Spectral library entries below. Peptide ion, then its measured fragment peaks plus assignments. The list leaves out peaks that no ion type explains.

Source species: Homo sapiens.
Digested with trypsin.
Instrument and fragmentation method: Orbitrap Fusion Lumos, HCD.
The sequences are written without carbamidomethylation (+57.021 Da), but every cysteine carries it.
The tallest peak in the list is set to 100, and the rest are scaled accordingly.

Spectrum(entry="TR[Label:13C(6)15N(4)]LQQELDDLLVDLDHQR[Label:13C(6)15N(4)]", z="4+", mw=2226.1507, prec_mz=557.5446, peaks=[(268.16, 21, "b2"), (344.14, 57, "internal-LDD"), (381.25, 20, "b3"), (397.19, 23, "y6++"), (446.73, 24, "y7++"), (450.25, 25, "y3"), (503.27, 28, "y8++"), (509.31, 68, "b4"), (559.81, 24, "y9++"), (637.37, 34, "b5"), (674.84, 53, "y11++"), (678.37, 20, "y5"), (731.38, 25, "y12++"), (766.41, 71, "b6"), (793.38, 97, "y6"), (892.45, 100, "y7"), (971.50, 43, "y16-H2O++"), (1005.54, 33, "y8")])
Assignment confidence: 99%